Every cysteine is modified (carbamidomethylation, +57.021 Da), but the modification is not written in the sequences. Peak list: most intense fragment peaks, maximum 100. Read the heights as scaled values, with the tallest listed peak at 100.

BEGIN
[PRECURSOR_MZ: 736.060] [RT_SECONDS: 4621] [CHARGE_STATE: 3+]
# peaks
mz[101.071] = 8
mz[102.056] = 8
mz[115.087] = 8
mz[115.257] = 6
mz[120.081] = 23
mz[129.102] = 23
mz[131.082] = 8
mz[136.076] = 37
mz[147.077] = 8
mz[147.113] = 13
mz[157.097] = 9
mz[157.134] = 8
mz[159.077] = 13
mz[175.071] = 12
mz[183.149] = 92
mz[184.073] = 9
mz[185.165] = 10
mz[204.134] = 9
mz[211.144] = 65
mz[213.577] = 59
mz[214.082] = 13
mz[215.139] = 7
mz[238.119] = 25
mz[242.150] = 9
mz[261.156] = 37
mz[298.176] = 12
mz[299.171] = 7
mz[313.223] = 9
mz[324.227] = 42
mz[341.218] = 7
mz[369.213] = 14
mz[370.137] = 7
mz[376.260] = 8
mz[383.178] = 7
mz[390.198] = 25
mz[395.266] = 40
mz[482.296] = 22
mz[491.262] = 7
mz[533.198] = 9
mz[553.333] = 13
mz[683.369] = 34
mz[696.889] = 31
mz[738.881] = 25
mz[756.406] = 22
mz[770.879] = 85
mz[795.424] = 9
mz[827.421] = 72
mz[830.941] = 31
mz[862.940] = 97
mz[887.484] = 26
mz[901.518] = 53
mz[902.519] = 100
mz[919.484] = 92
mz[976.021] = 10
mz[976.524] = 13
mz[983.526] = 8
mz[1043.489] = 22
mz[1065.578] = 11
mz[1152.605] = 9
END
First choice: ASPLLAIGQQLAHQM(ox)QLEGGK (very high)
Molecular formula: C95H160N28O30S | Calculated mass: 2205.1576 Da | Intensity explained: 57% | Bonds covered: 11 of 20 | Protein: Ribosome biogenesis protein SLX9 homolog (Slx9, P58468) | Taxon: Mus musculus
Peak annotations: immonium Q at 101.071, immonium E at 102.056, y1-H2O+ at 129.102, y3++ at 131.082, y1+ at 147.113, b2+ at 159.077, y2+ at 204.134, b3-H2O+ at 238.119, int. AIG at 242.150, y3+ at 261.156, int. SPL at 298.176, int. IGQ at 299.171, int. PLL at 324.227, a4+ at 341.218, b4+ at 369.213, y4+ at 390.198, int. PLLA at 395.266, b5+ at 482.296, b6+ at 553.333, y19+++ at 683.369, y14-CH4SO++ at 738.881, y14++ at 770.879, y15-CH4SO++ at 795.424, y15++ at 827.421, y16-CH4SO++ at 830.941, y16++ at 862.940, y17-CH4SO++ at 887.484, y17++ at 919.484, y18++ at 976.021, y18++ iso1 at 976.524, y9+ at 1043.489

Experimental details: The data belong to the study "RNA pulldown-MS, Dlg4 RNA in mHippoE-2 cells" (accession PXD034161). The analysed material came from Mus musculus. Conditions of this sample: strain: mHippoE-2; material: hippocampal cell line lysate; extract: RNA pulldown, streptavidin-agarose, biotin elution. Digestion of the proteins employed trypsin. Spectra were acquired on Q Exactive HF.